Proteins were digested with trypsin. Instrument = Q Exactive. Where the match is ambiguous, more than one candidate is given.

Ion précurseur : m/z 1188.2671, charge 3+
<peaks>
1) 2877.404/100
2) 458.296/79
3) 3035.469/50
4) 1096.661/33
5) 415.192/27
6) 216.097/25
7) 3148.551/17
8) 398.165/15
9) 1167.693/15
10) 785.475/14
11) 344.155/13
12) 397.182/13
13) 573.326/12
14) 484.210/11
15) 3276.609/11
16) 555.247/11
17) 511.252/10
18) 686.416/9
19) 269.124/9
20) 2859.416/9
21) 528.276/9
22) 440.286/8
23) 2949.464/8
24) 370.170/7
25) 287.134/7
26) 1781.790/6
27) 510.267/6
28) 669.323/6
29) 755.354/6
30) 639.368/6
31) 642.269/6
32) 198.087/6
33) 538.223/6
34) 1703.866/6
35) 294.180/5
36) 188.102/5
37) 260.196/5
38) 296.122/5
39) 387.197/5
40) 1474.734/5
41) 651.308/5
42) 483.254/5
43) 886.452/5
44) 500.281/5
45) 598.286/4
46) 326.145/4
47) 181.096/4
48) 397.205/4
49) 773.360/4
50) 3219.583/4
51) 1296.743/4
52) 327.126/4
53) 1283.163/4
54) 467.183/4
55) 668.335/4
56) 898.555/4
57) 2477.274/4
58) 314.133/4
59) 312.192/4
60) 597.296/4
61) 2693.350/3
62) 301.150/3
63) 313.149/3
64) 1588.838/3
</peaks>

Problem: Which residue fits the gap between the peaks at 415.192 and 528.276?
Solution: A gap of 113.084 fits leucine or isoleucine (L/I), residue mass 113.084.

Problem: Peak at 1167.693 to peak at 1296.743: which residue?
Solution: The separation is 129.050, consistent with glutamate (E) at residue mass 129.043.

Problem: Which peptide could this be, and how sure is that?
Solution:
#1 NTAGAISAPSESTGTIIC(cam)KDEYEAPTIVLDPTIK 0.99

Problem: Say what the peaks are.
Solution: a2 188.102, b2-18 198.087, b2 216.097, y2 260.196, b3-18 269.124, b3 287.134, PTI-18 internal 294.180, PSE-18 internal 296.122, TAGA internal 301.150, PTI internal 312.192, PSE internal 314.133, b4-18 326.145, b4-17 327.126, b4 344.155, a5 387.197, b5-18 397.182, b5-17 398.165, b5 415.192, y4-18 440.286, y4 458.296, a6 500.281, b6-18 510.267, b6-17 511.252, b6 528.276, y5 573.326, b7-18 597.296, b7-17 598.286, PTIVLD internal 639.368, b8-18 668.335, b8-17 669.323, y7 785.475, y8 898.555, y10 1096.661, y11 1167.693, y12 1296.743, y27(2+) 1474.734, y14 1588.838, y15 1703.866, y22 2477.274, y24 2693.350

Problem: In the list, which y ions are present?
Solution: y2, y4, y5, y7, y8, y10, y11, y12, y14, y15, y22, y24 and y27.